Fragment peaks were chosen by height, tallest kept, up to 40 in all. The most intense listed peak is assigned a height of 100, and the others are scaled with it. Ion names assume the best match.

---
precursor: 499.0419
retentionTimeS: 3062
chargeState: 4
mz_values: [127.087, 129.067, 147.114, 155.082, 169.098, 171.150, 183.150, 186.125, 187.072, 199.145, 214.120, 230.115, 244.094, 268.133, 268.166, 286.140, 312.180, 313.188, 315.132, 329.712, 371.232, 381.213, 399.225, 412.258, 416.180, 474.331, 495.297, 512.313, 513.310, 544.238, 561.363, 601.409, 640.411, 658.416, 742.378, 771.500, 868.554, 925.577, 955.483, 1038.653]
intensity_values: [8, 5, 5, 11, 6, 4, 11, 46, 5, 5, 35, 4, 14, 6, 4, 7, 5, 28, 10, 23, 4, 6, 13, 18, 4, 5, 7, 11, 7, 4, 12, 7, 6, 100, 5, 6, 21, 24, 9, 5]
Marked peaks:
internal GP-CO 127.087
y1 147.114
internal GP 155.082
internal VV-CO 171.150
a2 186.125
internal AD 187.072
internal VV 199.145
b2 214.120
internal TQ 230.115
internal DQ 244.094
internal PST-H2O 268.133
internal IGP 268.166
internal PST 286.140
b3 313.188
internal QAD 315.132
y6(2+) 329.712
internal LPST 399.225
b4 412.258
internal TQAD 416.180
y4 474.331
b5-H2O 495.297
internal PSTLI 512.313
b5 513.310
y5 561.363
y6-H2O 640.411
y6 658.416
y7 771.500
y8 868.554
y9 925.577
b9 955.483
y10 1038.653
Top hit: NVVVTQADQIGPLPSTLIK
Confidence: firm
Modified residues: none
Theoretical neutral mass: 1992.1255 Da
Error: +6.5 ppm
Cleavages seen: 12 of 18
Observed mass: 1992.138 Da

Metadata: The sample was prepared from Homo sapiens. The sample was digested using trypsin. For these spectra the fragmentation method was HCD.